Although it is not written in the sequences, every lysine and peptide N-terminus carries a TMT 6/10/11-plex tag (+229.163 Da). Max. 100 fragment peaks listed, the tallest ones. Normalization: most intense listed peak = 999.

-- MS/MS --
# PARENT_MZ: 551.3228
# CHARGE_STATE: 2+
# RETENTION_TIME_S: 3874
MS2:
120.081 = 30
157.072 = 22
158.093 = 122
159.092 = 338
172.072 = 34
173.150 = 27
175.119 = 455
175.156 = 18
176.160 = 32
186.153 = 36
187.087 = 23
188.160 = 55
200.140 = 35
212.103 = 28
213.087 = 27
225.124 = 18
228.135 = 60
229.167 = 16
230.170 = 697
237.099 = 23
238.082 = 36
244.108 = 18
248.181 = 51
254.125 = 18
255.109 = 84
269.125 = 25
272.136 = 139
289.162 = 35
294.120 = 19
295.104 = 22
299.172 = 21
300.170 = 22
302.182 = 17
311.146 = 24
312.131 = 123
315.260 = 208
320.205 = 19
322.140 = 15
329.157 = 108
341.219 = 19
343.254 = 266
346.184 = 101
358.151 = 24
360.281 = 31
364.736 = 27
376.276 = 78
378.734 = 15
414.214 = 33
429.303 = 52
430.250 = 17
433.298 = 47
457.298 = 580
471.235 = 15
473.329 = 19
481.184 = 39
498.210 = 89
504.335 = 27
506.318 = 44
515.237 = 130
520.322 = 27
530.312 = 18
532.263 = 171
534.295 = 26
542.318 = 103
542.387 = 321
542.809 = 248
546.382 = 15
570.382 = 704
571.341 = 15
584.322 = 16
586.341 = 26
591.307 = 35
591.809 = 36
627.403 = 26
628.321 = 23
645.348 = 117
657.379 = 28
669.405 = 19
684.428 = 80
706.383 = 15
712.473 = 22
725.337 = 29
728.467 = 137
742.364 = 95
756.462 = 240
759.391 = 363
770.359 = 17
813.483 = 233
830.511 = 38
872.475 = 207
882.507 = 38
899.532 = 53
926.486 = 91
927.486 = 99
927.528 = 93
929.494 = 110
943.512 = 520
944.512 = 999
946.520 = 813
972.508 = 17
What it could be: {"LNLWGNR": "secure, 99%"}
Modifications: only the fixed ones
Share of listed intensity explained: 58%
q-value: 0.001
Order not shown by the fragments: none
What each peak is:
570.382	b3
230.170	tag ion
457.298	b2
175.119	y1
759.391	y6
159.092	immonium W
542.387	a3
343.254	b1
542.809	prec-NH3^2
756.462	b4
813.483	b5
315.260	a1
532.263	y4
272.136	y2-NH3
728.467	a4
515.237	y4-NH3
158.093	y1-NH3
645.348	y5
329.157	y3-NH3
542.318	prec-H2O^2
346.184	y3
742.364	y6-NH3
927.528	b6
228.135	int(NL)
899.532	a6
429.303	a2
200.140	int(NL-CO)
289.162	y2
172.072	int(GN)
414.214	int(NLW)
358.151	int(WGN)
628.321	y5-NH3
300.170	int(LW)
244.108	int(WG)
471.235	int(NLWG)

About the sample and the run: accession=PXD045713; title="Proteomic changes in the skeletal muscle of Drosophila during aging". The specimen is from Drosophila melanogaster. Sample details: run type: fraction series; strain: w1118; material: thorax (skeletal muscle), male; mixed conditions: age 1 week and 8 weeks; fraction: 15. Cleavage enzyme: trypsin. Fragmentation by HCD; spectra measured on Orbitrap Fusion.